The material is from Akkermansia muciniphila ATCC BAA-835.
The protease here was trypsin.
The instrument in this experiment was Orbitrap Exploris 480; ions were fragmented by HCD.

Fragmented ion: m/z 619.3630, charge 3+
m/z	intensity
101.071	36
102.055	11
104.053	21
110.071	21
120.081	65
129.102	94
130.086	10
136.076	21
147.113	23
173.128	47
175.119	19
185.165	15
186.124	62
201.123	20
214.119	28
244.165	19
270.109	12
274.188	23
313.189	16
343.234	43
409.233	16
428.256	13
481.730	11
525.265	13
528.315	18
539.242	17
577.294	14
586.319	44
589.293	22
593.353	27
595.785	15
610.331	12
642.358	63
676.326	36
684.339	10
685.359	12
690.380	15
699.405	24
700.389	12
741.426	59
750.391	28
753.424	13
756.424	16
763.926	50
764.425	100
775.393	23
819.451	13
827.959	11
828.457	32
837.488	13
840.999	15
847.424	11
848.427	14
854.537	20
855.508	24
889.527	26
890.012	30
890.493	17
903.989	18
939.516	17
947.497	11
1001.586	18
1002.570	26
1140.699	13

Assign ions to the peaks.
y1 = 147.11 | y3 = 343.23 | y5 = 528.32 | y6 = 642.36 | y7 = 741.43 | y9 = 1001.59 | b2 = 214.12 | b3 = 313.19 | b7 = 756.42 | b8 = 855.51 | b8++ = 428.26 | b9 = 1002.57 | y1-H2O = 129.10 | y1-NH3 = 130.09 | y14-NH3++ = 763.93 | b8-H2O = 837.49 | a2 = 186.12 | Imm-Q = 101.07 | Imm-F = 120.08

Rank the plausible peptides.
  NVVIKDSVFLVNGQPVK - near certain, 99%

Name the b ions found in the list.
b2, b3, b7, b8 and b9.

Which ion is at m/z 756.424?
m/z 756.424 = b7; the first 7 residues (NVVIKDS), charge 1+.